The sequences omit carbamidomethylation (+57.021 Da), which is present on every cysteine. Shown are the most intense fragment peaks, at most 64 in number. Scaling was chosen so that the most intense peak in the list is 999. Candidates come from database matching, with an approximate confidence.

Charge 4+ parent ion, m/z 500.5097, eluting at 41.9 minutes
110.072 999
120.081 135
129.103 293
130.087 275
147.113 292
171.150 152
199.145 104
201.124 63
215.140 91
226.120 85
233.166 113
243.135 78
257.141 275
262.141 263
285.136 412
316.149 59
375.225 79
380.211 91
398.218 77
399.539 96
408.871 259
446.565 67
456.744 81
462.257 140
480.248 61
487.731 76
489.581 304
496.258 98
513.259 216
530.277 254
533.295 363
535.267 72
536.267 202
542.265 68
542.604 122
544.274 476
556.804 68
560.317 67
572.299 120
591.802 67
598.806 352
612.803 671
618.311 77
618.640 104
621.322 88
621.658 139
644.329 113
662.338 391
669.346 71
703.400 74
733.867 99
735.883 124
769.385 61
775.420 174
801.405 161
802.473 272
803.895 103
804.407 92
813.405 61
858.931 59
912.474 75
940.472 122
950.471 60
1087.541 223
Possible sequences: {"HFLMSDRSLHLEASLDK": "99%"}
Modified residues: none | Calculated mass: 1997.9993 Da | Error: +5.2 ppm | Cleavages seen: 14 of 16 | Neutral mass: 1998.010 Da | Stretches of unproven order: S5-R7
Peak annotations: y1 at 147.11, y2 at 262.14, y3 at 375.23, y4 at 462.26, y5 at 533.30, y6 at 662.34, y7 at 775.42, y8 at 912.47, y8^2+ at 456.74, y10^2+ at 556.80, y13^2+ at 735.88, y14^2+ at 801.41, y15^3+ at 572.30, y16^3+ at 621.32, b2 at 285.14, b3 at 398.22, b8^2+ at 487.73, b9 at 1087.54, b9^2+ at 544.27, b10^2+ at 612.80, b10^3+ at 408.87, b11^2+ at 669.35, b11^3+ at 446.57, b12^2+ at 733.87, b12^3+ at 489.58, b13^2+ at 769.39, b13^3+ at 513.26, b14^3+ at 542.27, b16^3+ at 618.31, y1-18 at 129.10, y1-17 at 130.09, y6-18 at 644.33, b3-18 at 380.21, b9-18^2+ at 535.27, b14-18^2+ at 803.90, a2 at 257.14, prec-17^4+ at 496.26, int SL at 201.12, int LE-28 at 215.14, int LE at 243.14, int SLD at 316.15, imm. H at 110.07, imm. F at 120.08, b14^3+ M+1 at 542.60, b16^3+ M+1 at 618.64, y16^3+ M+1 at 621.66

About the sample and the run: The sample was taken from Homo sapiens. Digestion protease: trypsin. The fragmentation method was HCD.